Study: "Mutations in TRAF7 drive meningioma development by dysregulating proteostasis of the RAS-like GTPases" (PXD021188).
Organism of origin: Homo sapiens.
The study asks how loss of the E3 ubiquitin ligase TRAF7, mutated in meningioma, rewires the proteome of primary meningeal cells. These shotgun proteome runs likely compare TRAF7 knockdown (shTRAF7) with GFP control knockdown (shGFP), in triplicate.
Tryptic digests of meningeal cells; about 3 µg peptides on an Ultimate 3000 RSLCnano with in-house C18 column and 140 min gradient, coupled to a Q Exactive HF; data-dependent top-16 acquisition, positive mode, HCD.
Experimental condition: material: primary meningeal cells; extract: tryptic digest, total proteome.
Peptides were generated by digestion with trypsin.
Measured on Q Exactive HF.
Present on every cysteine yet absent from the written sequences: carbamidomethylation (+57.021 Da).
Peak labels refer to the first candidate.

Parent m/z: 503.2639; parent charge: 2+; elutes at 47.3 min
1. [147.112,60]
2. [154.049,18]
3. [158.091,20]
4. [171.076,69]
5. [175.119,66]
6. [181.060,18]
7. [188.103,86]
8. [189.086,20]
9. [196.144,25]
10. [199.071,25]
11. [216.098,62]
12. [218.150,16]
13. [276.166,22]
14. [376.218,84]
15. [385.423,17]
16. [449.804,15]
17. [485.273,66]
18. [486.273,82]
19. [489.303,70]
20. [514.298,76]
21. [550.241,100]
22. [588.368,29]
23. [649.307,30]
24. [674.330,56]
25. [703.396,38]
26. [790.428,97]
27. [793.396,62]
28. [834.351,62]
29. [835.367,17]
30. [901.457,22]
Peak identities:
m/z 147.112: y_1
m/z 218.150: y_2
m/z 376.218: y_4
m/z 489.303: y_5
m/z 588.368: y_6
m/z 703.396: y_7
m/z 790.428: y_8
m/z 216.098: b_2
m/z 199.071: b_2-17
m/z 188.103: a_2
Top candidate: NTSDVISAAK
P(correct): 99%
PTMs: none
Elemental formula: C41H72N12O17
Theoretical neutral mass: 1004.5138 Da
From protein: Catenin alpha-1 (CTNNA1, P35221)
Protein positions: 738-747
Taxon: Homo sapiens
Precursor neutral mass: 1004.513 Da